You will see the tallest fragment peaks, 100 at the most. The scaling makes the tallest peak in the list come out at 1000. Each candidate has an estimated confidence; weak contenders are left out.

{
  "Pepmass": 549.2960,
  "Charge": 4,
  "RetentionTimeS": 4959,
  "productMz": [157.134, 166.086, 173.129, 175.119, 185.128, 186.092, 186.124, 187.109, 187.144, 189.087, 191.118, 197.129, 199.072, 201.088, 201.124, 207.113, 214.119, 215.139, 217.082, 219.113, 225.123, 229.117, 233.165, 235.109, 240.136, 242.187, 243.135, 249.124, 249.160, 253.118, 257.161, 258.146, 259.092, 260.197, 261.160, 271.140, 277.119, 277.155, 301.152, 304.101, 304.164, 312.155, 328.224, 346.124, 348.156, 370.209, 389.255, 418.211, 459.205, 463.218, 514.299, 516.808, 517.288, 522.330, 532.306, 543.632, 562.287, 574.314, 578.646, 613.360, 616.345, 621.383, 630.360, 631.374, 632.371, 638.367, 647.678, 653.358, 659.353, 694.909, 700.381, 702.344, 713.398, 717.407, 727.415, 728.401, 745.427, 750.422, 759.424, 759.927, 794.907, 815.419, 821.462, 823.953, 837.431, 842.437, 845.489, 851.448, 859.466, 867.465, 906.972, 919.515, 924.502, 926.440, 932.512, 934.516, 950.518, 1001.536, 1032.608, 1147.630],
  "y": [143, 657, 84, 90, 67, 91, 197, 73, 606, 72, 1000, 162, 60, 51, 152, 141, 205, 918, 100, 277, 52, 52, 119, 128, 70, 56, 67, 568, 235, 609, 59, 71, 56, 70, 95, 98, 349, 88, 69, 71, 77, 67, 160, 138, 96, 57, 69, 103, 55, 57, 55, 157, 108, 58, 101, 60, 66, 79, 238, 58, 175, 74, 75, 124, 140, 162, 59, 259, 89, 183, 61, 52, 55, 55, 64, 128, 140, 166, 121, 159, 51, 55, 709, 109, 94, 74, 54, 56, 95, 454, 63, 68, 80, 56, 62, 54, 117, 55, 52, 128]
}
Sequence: AFELSEELKDIMRPLFQK
Confidence in the match: 0.99
Mods: none
Calculated mass: 2193.1504 Da
Explained intensity: 28%
Cleavages seen: 11 of 17
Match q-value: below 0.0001
Neutral mass: 2193.155 Da
Peak annotations: 191.118 [a2] | 219.113 [b2] | 257.161 [y2-H2O] | 258.146 [y2-NH3] | 346.124 [internal-SEE] | 348.156 [b3] | 459.205 [internal-ELSE] | 516.808 [y8^2] | 574.314 [y9^2] | 578.646 [y14^3] | 616.345 [y15^3] | 632.371 [y5] | 638.367 [y10^2] | 659.353 [y16^3] | 694.909 [y11^2] | 750.422 [y12-H2O^2] | 759.424 [y12^2] | 759.927 [y12^2 isotope] | 823.953 [y13^2] | 867.465 [y14^2] | 919.515 [y7] | 1032.608 [y8] | 1147.630 [y9]

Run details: The sample was prepared from Maribacter sp. MAR_2009_72. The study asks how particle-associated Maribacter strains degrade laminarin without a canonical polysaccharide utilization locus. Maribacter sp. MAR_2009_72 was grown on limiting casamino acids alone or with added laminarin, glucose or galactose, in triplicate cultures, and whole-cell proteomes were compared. Recorded for this sample: strain: MAR_2009_72 (DSM 29384); material: cells; medium: HaHa_100V with 0.3 g/L casamino acids; treatment: galactose; dose: 2 g/L; time: harvest at OD600 0.25. Peptides were generated by digestion with trypsin. Fragmentation was carried out by HCD, with Q Exactive HF as the instrument.